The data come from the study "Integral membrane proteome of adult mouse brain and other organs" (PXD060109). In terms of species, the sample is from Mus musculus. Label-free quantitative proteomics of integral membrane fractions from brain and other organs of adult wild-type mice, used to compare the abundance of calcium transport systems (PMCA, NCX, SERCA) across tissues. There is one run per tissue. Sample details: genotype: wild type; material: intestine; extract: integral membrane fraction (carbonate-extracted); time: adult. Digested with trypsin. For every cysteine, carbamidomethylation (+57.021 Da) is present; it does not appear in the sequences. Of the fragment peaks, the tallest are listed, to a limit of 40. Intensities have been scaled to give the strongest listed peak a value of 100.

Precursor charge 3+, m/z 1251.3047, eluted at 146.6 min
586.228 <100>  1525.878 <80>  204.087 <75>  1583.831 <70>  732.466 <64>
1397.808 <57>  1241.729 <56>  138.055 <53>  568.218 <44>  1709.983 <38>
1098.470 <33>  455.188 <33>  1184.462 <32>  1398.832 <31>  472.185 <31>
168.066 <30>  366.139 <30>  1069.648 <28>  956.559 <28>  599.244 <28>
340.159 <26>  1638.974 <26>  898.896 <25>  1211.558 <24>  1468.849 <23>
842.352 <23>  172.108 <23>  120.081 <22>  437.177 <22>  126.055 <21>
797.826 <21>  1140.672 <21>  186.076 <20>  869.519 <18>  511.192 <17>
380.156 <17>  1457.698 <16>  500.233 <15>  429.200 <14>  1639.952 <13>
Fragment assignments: y6 (732.47), y7 +H (869.52), y8 +S (956.56), y9 +L (1069.65), y10 +A (1140.67), y11 +T (1241.73), y13 +GV (1397.81), y14 +A (1468.85), y15 +G (1525.88), y16 +L (1638.97), y17 +A (1709.98), y32^2 (1583.83), b7 (586.23), b14 (1184.46), b7-H2O (568.22), internal PTTE (429.20), internal PTTEA (500.23), immonium F (120.08)
Assignment: MDGGPGAPGSGDNAPTTEALFVALGAGVTALSHPLLYVK [90%]
Formula: C167H263N43O53S | Error: -0.1 ppm | Share of listed intensity explained: 55% | Bonds covered: 13 of 38 | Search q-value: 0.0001 | Protein's organism: Mus musculus | Observed mass: 3750.892 Da